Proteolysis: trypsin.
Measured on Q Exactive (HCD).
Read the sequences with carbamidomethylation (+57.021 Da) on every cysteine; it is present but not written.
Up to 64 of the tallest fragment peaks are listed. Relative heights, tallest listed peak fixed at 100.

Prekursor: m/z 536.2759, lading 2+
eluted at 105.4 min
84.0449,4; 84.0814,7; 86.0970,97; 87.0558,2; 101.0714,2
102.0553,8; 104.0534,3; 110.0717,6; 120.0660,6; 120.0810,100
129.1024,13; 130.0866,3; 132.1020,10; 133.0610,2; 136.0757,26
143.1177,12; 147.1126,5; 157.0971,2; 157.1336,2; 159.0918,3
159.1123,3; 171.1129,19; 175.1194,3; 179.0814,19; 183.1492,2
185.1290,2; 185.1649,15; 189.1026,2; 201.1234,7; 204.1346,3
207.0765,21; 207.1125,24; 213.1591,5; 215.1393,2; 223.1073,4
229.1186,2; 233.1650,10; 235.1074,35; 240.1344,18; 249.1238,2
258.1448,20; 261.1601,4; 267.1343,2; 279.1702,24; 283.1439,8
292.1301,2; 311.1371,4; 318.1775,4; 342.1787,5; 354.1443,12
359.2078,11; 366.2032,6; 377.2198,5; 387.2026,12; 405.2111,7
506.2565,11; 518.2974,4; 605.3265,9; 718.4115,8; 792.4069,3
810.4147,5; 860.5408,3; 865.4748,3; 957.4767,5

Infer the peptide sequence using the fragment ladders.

The precursor appears at m/z 536.2759 with charge 2+; its neutral mass is 1070.537 Da.

Stepping through the y ions from the C-terminus, beginning from water plus a proton (19.018):
y1 147.1126: +128.0948 = K
y2 204.1346: +57.0220 = G
y3 318.1775: +114.0429 = N
y4 405.2111: +87.0336 = S
y5 506.2565: +101.0454 = T
y6 605.3265: +99.0700 = V
y7 718.4115: +113.0850 = L/I
y8 865.4748: +147.0633 = F
MH+ - last y ion: 206.07 = Y with the terminal +43.01

In the b series, reading runs from the N-terminus and begins at a proton (1.007):
b1 207.0765: +206.0692 = Y with the terminal +43.01
b2 354.1443: +147.0678 = F

We match the spectrum to (carb)-YFLVTSNGK, calculated mass 1070.540 Da. The steps do not tell L from I, so the letters chosen there are not shown by the ladders.

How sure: probable
Marked peaks:
84.08,Imm-K-NH3
86.10,Imm-L/I
87.06,Imm-N
120.08,Imm-F
129.10,y(1)-H2O
130.09,y(1)-NH3
136.08,Imm-Y
147.11,y(1)
179.08,a(1)
185.16,internal-LV-CO
201.12,internal-VT
204.13,y(2)
207.08,b(1)
213.16,internal-LV
233.17,internal-FL-CO
261.16,internal-FL
318.18,y(3)
354.14,b(2)
387.20,y(4)-H2O
405.21,y(4)
506.26,y(5)
605.33,y(6)
718.41,y(7)
865.47,y(8)